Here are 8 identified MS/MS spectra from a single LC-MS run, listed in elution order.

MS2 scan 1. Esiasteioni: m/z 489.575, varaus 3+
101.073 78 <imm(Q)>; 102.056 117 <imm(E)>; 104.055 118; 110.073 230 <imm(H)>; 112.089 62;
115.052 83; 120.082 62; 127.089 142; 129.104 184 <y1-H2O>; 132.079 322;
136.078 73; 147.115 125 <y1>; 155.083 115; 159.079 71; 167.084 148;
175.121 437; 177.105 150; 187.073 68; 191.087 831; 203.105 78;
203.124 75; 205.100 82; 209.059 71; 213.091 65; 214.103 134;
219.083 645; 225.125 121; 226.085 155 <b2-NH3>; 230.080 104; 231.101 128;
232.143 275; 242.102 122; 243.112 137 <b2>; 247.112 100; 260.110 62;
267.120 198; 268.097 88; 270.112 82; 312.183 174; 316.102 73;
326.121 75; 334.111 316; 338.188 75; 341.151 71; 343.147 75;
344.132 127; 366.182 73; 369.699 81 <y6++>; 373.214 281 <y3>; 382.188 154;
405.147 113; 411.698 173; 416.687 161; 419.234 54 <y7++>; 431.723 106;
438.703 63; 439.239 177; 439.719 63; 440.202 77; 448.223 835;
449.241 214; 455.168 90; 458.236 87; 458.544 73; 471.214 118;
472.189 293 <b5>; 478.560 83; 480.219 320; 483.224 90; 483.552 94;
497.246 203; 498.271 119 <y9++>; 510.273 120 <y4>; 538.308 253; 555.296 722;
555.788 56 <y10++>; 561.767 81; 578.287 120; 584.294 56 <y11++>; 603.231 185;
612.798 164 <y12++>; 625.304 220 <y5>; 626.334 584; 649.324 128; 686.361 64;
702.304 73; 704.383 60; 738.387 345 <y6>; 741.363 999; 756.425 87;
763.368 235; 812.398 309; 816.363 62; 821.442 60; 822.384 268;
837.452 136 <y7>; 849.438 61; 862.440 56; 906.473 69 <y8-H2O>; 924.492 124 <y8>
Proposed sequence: NQGGDASVIDHPEK
How sure: 90%
Competing matches: none close
Modifications: none
Chemical formula: C60H95N19O24
Explained intensity: 18%
Backbone bonds with an ion: 11 of 13
Protein's organism: Carnobacterium maltaromaticum

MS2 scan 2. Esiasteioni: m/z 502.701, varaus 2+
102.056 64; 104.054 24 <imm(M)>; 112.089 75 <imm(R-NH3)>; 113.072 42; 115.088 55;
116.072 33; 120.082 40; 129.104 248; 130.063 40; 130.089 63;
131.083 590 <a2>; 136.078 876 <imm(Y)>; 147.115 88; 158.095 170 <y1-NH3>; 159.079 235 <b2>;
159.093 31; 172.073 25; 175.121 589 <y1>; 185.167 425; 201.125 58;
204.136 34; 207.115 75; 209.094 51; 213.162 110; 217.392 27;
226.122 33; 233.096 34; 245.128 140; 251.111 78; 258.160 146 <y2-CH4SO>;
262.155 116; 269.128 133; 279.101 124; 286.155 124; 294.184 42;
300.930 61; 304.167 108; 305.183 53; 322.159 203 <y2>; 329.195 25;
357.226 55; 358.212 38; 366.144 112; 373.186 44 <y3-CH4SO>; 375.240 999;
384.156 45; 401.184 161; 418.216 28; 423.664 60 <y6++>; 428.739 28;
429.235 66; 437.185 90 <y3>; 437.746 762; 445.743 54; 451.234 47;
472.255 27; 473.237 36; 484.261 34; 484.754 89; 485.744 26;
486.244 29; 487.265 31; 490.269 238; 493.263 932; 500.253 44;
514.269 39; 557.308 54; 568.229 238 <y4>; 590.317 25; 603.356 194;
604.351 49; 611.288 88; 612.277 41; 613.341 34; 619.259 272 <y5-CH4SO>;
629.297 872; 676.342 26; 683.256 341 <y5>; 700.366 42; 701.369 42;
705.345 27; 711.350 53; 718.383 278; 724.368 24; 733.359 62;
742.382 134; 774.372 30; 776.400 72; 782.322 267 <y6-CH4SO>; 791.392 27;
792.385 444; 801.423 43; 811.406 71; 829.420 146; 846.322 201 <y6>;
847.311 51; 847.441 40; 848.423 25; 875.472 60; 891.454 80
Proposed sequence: SAYDMDM[+15.9949]R
How sure: 99%
Competing matches: none close
Modifications: oxidation on M7
Chemical formula: C39H61N11O16S2
Explained intensity: 31%
Backbone bonds with an ion: 6 of 7
Further peaks fit a co-eluting peptide: ERDIDLSR, 2+, precursor 502.27. Ions: y2 262.155, b2 286.155, y3 375.240, b3 401.184, y4 490.269, b4 514.269, y5 603.356, b5 629.297, y6 718.383, b6 742.382, b7 829.420

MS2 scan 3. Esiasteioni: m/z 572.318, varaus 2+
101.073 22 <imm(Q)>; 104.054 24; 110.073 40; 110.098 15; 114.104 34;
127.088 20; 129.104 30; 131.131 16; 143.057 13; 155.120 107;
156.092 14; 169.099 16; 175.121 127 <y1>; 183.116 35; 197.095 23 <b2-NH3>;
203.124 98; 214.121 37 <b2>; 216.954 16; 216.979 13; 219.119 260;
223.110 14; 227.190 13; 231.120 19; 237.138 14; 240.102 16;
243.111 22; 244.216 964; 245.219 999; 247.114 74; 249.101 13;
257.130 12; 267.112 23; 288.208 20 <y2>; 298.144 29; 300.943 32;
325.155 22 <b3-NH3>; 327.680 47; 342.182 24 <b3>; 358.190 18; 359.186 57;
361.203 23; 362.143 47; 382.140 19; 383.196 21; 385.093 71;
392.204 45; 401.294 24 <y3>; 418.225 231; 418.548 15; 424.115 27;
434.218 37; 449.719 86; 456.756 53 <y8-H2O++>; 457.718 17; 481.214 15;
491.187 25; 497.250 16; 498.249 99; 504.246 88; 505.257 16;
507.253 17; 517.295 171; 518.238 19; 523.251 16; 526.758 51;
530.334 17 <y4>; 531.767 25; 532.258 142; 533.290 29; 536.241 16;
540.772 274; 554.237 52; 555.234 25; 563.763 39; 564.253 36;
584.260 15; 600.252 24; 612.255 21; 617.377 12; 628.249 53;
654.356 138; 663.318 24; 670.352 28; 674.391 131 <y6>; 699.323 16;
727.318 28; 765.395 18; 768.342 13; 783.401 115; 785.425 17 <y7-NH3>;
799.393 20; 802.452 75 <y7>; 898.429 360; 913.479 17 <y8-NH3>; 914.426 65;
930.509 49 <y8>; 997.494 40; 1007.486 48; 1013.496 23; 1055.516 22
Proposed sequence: VNQQGSELIR
How sure: 90%
Competing matches: none close
Modifications: none
Chemical formula: C47H82N16O17
Explained intensity: 10%
Backbone bonds with an ion: 7 of 9
Protein's organism: Carnobacterium maltaromaticum
Further peaks fit a co-eluting peptide: M[+15.9949]VDEHVGWR, 2+, precursor 572.77. Ions: b2 247.114, y2 361.203, b3 362.143, y3 418.225, b4 491.187, y4 517.295, b5 628.249, y5 654.356, b6 727.318, y6 783.401, y7 898.429, y8 997.494

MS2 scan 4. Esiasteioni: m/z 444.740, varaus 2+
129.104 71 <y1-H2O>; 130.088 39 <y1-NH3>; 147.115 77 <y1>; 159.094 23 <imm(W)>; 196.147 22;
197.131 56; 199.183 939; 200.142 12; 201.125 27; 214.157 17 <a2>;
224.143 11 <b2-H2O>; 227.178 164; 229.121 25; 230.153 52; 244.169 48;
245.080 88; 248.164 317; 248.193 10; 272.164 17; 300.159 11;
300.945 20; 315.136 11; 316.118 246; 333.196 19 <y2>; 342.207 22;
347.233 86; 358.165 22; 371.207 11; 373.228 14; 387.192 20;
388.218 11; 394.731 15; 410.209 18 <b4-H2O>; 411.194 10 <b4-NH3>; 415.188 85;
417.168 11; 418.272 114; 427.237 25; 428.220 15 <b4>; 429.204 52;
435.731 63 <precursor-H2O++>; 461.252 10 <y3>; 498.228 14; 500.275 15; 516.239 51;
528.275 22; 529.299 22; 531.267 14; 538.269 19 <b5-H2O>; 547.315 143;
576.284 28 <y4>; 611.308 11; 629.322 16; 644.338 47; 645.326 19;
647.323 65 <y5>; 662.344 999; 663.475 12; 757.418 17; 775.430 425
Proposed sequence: QLADQWK
How sure: 90%
Competing matches: none close
Modifications: none
Chemical formula: C40H61N11O12
Explained intensity: 10%
Backbone bonds with an ion: 5 of 6
Further peaks fit a co-eluting peptide: LLDEAVTK, 2+, precursor 444.76. Ions: b2 227.178, y2 248.164, b3 342.207, y3 347.233, y4 418.272, y5 547.315, y6 662.344, y7 775.430

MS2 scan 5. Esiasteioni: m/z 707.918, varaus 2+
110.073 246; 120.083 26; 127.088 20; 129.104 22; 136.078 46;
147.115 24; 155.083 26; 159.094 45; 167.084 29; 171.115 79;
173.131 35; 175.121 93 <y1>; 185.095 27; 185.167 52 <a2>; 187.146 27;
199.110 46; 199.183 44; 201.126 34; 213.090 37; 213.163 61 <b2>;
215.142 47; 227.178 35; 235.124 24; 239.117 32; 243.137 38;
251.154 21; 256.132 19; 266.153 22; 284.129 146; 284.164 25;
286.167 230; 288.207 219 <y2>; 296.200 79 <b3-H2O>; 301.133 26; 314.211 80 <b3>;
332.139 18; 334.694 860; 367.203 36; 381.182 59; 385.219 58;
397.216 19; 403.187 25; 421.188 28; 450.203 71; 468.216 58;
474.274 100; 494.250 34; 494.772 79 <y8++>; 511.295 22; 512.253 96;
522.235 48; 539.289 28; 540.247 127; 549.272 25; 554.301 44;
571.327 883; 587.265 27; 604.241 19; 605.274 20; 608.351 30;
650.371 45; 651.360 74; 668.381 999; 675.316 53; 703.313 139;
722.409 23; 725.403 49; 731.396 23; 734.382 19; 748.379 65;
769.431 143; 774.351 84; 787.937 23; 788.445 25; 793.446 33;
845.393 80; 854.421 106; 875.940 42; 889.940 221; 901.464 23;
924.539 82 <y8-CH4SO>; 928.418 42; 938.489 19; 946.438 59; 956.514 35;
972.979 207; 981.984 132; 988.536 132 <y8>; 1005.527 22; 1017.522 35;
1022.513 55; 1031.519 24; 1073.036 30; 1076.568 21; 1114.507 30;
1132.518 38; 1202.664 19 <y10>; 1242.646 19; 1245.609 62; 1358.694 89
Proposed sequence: LVTLPTLNQM[+15.9949]IR
How sure: 90%
Competing matches: none close
Modifications: oxidation on M10
Chemical formula: C62H111N17O18S
Explained intensity: 11%
Backbone bonds with an ion: 5 of 11
Protein's organism: Carnobacterium maltaromaticum
Further peaks fit a co-eluting peptide: VSDTHYAATWLLHPDAPSVTPPGEIR, 4+, precursor 708.37. Ions: b4 403.187, y4 474.274, b5 540.247, y5 571.327, y6 668.381, b6 703.313, y7 769.431, b7 774.351, b8 845.393, b9 946.438, b10 1132.518, b11 1245.609, b12 1358.694

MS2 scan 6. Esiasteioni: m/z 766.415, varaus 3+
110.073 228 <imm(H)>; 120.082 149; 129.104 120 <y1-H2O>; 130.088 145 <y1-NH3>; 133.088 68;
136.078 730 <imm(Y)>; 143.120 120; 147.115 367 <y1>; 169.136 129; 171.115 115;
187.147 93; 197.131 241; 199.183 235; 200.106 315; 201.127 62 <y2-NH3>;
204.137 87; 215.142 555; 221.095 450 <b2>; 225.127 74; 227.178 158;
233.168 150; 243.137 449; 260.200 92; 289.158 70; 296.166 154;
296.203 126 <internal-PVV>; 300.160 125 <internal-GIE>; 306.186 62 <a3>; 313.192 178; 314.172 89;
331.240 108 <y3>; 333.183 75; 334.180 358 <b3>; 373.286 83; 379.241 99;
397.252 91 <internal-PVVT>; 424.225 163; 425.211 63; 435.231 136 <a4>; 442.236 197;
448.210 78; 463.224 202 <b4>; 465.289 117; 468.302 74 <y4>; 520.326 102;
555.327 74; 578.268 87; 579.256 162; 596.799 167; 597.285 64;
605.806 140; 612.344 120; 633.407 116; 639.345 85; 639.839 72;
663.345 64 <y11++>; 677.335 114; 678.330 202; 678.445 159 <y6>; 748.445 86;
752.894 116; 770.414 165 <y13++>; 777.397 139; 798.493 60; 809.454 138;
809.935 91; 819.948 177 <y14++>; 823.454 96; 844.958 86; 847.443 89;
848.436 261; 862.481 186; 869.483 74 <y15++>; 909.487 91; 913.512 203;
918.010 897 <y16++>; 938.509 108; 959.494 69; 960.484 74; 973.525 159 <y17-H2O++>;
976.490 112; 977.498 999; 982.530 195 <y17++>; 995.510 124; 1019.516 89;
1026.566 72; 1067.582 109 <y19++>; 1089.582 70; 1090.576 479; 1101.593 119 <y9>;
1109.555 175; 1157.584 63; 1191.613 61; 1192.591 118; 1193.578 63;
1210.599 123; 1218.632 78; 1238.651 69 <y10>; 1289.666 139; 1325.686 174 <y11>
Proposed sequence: YGIEPVVTISHYEMPLHLAK
How sure: 99%
Competing matches: none close
Modifications: none
Chemical formula: C107H165N25O29S
Explained intensity: 35%
Backbone bonds with an ion: 14 of 19
Further peaks fit a co-eluting peptide: EIAQLEAVVMNEGK, 2+, precursor 765.90. Ions: y2 204.137, b2 243.137, y3 333.183, b4 442.236, y5 578.268, y6 677.335, y8 847.443, y9 976.490, y10 1089.582

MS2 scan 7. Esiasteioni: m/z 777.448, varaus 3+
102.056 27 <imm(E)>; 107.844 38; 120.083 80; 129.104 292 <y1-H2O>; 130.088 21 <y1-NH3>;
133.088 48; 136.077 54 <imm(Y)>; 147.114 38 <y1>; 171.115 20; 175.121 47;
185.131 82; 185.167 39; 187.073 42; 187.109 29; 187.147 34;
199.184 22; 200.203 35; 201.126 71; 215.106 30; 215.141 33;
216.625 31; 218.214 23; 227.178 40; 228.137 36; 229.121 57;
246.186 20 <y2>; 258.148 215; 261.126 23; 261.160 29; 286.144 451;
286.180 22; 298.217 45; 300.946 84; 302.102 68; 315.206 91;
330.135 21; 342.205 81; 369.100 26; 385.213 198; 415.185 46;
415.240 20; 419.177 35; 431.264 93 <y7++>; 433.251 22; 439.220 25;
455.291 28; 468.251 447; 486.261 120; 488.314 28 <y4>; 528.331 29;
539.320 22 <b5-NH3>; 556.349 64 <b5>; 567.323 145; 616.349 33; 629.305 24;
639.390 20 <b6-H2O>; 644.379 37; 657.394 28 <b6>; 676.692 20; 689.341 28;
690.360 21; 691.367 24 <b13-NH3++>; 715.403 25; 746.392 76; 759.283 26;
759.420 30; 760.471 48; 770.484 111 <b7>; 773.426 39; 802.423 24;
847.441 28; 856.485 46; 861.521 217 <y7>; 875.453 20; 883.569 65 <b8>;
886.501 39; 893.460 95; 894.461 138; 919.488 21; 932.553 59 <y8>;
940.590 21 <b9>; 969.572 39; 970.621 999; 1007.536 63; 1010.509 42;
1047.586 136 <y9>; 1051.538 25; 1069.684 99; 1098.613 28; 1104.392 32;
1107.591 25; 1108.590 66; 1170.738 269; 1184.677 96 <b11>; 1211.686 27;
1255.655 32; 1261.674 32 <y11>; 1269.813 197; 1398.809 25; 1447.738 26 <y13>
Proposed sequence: KSNLLTILGEDVDAPYLELVK
How sure: 90%
Competing matches: none close
Modifications: none
Chemical formula: C106H176N24O34
Explained intensity: 20%
Backbone bonds with an ion: 13 of 20
Protein's organism: Carnobacterium maltaromaticum

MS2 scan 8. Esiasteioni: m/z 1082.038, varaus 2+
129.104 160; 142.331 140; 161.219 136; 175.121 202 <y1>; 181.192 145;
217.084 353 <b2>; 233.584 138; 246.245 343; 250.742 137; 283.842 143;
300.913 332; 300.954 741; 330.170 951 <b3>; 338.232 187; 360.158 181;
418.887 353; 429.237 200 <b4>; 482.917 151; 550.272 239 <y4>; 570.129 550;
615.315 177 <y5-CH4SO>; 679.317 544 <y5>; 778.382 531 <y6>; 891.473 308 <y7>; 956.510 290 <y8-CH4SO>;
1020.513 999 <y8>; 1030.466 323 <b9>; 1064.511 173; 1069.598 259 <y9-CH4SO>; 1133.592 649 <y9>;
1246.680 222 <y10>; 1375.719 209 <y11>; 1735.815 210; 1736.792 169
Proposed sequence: TDLVDDEELIELVEM[+15.9949]EVR
How sure: 99%
Competing matches: none close
Modifications: oxidation on M15
Chemical formula: C91H151N21O37S
Explained intensity: 60%
Backbone bonds with an ion: 12 of 17

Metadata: Digestion was done with trypsin. Which instrument and fragmentation? Q Exactive HF-X and HCD.